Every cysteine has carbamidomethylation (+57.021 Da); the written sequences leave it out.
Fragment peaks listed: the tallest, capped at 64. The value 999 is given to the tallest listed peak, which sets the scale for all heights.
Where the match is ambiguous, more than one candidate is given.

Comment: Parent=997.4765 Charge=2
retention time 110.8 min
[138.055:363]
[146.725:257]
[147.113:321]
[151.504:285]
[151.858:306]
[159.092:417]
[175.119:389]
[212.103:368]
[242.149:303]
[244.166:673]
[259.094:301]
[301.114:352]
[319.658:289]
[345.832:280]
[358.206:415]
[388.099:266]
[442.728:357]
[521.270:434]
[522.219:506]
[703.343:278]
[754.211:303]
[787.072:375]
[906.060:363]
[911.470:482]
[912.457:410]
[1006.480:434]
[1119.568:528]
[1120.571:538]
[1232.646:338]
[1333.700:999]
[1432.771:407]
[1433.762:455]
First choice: DGQTCVTLLDQELYNPK
Probability correct: 0.99
Theoretical neutral mass: 1992.9463 Da; Matched intensity: 53%; Species: Dicentrarchus labrax; Neutral mass: 1992.938 Da; Order not shown by the fragments: D1-G2, T4-C5, D10-L13
Annotation:
147.113 → y1
212.103 → int(NP)
244.166 → y2
301.114 → b3
358.206 → y3
521.270 → y4
911.470 → y15++
1006.480 → y8
1119.568 → y9
1120.571 → y9 iso1
1232.646 → y10
1333.700 → y11
1432.771 → y12
1433.762 → y12 iso1

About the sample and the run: Source organism: Dicentrarchus labrax. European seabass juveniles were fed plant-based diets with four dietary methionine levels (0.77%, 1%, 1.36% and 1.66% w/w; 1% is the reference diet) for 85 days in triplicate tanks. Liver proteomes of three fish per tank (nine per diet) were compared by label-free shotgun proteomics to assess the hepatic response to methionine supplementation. Conditions of this sample: material: liver; time: 85 days of feeding. The proteins underwent trypsin digestion. Tandem mass spectra were obtained on Q Exactive.